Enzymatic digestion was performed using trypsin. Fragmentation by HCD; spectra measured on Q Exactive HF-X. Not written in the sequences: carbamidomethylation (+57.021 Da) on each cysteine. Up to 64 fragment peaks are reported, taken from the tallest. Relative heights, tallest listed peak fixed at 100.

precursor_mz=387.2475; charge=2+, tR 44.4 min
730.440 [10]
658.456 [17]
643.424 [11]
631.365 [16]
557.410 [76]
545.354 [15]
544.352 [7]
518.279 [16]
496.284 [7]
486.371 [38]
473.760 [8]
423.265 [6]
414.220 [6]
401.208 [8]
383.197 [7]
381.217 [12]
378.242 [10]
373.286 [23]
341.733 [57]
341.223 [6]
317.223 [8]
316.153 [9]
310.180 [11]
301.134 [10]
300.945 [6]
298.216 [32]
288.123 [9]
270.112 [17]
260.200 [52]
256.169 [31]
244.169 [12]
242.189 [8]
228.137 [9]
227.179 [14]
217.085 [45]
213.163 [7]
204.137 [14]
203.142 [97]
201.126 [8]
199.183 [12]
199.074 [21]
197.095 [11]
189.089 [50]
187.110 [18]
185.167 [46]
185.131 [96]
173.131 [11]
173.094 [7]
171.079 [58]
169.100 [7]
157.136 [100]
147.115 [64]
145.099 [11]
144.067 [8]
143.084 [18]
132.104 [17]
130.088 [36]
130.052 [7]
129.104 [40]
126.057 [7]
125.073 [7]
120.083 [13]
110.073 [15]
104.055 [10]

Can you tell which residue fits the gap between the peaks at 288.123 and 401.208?
The peaks are 113.085 apart, matching leucine or isoleucine (L/I) with residue mass 113.084.

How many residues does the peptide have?
7 residues in total.

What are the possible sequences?
N[Deamidated]TALIIK
Estimated confidence: 99%

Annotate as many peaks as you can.
y1-H2O: 129.104
y1-NH3: 130.088
y1: 147.115
a2: 189.089
b2-H2O: 199.074
b2: 217.085
y2-H2O: 242.189
y2: 260.200
b3-H2O: 270.112
b3: 288.123
internal ALI: 298.216
y3: 373.286
precursor-H2O++: 378.242
b4-H2O: 383.197
b4: 401.208
y4: 486.371
b5-H2O: 496.284
y5: 557.410
y6: 658.456

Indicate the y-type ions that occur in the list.
y1, y2, y3, y4, y5 and y6.

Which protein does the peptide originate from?
Large ribosomal subunit protein uL10 (rplJ, A0AAW9JVB0, Carnobacterium maltaromaticum), residues 150 to 156.